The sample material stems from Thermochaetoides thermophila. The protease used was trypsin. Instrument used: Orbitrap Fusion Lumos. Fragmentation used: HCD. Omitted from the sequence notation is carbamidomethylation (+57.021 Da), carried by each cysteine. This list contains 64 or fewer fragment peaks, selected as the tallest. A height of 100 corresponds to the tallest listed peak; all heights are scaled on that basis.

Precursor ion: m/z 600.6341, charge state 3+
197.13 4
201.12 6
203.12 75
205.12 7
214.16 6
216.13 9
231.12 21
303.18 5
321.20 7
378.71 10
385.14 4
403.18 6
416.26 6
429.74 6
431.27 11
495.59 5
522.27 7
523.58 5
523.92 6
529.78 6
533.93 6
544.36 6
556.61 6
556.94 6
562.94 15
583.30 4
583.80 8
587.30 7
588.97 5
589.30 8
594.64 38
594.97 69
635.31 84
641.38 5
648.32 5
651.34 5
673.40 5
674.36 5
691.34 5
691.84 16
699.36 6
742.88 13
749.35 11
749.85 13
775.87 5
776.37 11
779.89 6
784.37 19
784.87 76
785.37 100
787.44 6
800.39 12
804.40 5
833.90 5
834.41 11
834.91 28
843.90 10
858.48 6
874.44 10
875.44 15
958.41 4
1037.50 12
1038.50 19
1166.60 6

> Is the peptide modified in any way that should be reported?
No, none.

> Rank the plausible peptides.
LSDSKPEATDDNVPRR
How sure: 99%

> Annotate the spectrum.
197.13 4 n/a
201.12 6 b2+
203.12 75 n/a
205.12 7 n/a
214.16 6 n/a
216.13 9 n/a
231.12 21 n/a
303.18 5 n/a
321.20 7 y5++
378.71 10 y6++
385.14 4 n/a
403.18 6 b4+
416.26 6 n/a
429.74 6 n/a
431.27 11 n/a
495.59 5 y13+++
522.27 7 y9++
523.58 5 n/a
523.92 6 n/a
529.78 6 n/a
533.93 6 y14+++
544.36 6 n/a
556.61 6 n/a
556.94 6 n/a
562.94 15 y15+++
583.30 4 n/a
583.80 8 n/a
587.30 7 n/a
588.97 5 n/a
589.30 8 n/a
594.64 38 n/a
594.97 69 n/a
635.31 84 y11++
641.38 5 y5+
648.32 5 n/a
651.34 5 n/a
673.40 5 n/a
674.36 5 n/a
691.34 5 n/a
691.84 16 n/a
699.36 6 y12++
742.88 13 y13++
749.35 11 n/a
749.85 13 n/a
775.87 5 n/a
776.37 11 n/a
779.89 6 n/a
784.37 19 n/a
784.87 76 n/a
785.37 100 n/a
787.44 6 n/a
800.39 12 y14++
804.40 5 n/a
833.90 5 n/a
834.41 11 n/a
834.91 28 y15-H2O++
843.90 10 y15++
858.48 6 n/a
874.44 10 n/a
875.44 15 n/a
958.41 4 n/a
1037.50 12 n/a
1038.50 19 n/a
1166.60 6 n/a
Probable co-eluting peptide: MVADSEKYAEQDKQR/3 at m/z 599.95, with b2+ 231.12, y2+ 303.18, y3+ 431.27, y5+ 674.36, y7+ 874.44, y8+ 1037.50